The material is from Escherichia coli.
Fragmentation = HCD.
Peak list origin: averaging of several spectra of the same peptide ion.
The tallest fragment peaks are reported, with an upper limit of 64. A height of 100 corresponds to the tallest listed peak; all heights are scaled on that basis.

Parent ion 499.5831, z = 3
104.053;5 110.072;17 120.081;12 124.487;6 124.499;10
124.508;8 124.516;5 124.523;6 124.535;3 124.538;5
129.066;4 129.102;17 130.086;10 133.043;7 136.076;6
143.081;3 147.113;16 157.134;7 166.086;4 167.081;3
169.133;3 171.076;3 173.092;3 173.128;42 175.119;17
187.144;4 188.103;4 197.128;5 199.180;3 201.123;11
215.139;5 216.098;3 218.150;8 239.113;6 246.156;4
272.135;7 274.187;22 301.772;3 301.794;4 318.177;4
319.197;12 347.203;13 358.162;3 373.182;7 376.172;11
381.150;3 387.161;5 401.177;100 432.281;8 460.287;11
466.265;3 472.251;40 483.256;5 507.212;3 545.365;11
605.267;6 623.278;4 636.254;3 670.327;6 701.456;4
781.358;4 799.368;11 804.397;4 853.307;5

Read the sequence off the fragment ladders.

A precursor at m/z 499.5831 with charge 3+ means a neutral mass of 1495.727 Da.

y ladder from the C-terminus, baseline water + proton = 19.018:
y1 147.113: +128.095 = K
y2 218.150: +71.037 = A
y3 319.197: +101.047 = T
y4 432.281: +113.084 = L/I
y5 545.365: +113.084 = L/I
y ion 701.456: +156.091 = a gap that fits R, or G + V (order open)
From the last y ion to the whole peptide (MH+): 795.28 = an unresolved gap

b ladder (N-terminus first), start = proton (1.007):
b2 239.113: +238.106 = a gap that fits H + T (order open)
b3 376.172: +137.059 = H
b4 507.212: +131.040 = M
b5 636.254: +129.042 = E
b7 853.307: +217.053 = a gap that fits C + N (order open)

Joining the ladders at b 636.254 and y 701.456: 160.03 = a gap that fits C + G (order open)
Joining the ladders at b 853.307 and y 701.456: 57.02 = G
Joining the ladders at b 853.307 and y 545.365: 99.07 = V

Combined: <238.106>HME<160.03>GVLLTAK. These steps give only the mass of each gap. Leu and Ile weigh the same, so both are written L.

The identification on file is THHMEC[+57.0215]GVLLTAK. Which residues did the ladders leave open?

238.106 = TH (calculated 238.107)
160.03 = C[+57.0215] (calculated 160.031)
Total: 1495.728 Da calculated, 1495.727 Da from the precursor.

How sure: 0.99
Peak identities:
* 104.053 = imm M
* 110.072 = imm H
* 129.102 = y(1)-18
* 130.086 = y(1)-17
* 133.043 = imm C(cam)
* 147.113 = y(1)
* 201.123 = y(2)-17
* 218.150 = y(2)
* 239.113 = b(2)
* 319.197 = y(3)
* 358.162 = b(3)-18
* 376.172 = b(3)
* 432.281 = y(4)
* 507.212 = b(4)
* 545.365 = y(5)
* 636.254 = b(5)
* 701.456 = y(7)
* 853.307 = b(7)